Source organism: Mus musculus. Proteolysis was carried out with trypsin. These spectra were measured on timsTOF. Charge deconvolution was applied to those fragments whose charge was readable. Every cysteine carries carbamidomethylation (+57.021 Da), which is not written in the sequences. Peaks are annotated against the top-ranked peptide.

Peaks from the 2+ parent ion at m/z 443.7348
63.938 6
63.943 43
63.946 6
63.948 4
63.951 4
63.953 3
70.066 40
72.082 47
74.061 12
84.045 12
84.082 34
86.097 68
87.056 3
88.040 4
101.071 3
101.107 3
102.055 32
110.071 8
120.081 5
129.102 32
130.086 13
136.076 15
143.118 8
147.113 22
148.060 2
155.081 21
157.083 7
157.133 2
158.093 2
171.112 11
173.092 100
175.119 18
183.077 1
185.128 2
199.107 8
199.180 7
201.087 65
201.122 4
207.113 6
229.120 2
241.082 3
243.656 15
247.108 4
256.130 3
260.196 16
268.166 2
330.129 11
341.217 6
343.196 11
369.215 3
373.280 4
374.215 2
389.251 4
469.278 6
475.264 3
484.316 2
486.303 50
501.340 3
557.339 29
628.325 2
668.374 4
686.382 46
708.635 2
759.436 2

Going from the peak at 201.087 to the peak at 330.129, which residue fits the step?
Peak-to-peak difference 129.042; matches glutamate (E), residue mass 129.043.

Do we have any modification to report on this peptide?
No, none to report.

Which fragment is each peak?
70.066  P immonium
74.061  T immonium
84.045  E-H2O immonium
86.097  L/I immonium
102.055  E immonium
158.093  y1-NH3+
171.112  int(PT-CO)
173.092  a2+
175.119  y1+
183.077  b2-H2O+
199.107  int(PT)
201.087  b2+
243.656  y4++
330.129  b3+
389.251  y3+
469.278  y4-NH3+
486.303  y4+
557.339  y5+
668.374  y6-H2O+
686.382  y6+

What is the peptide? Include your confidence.
AEEAPTLR, 99%

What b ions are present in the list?
b2 and b3.

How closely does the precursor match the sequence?
The expected m/z is 443.7351, making the error -0.6 ppm.

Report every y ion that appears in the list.
y1, y3, y4, y5 and y6.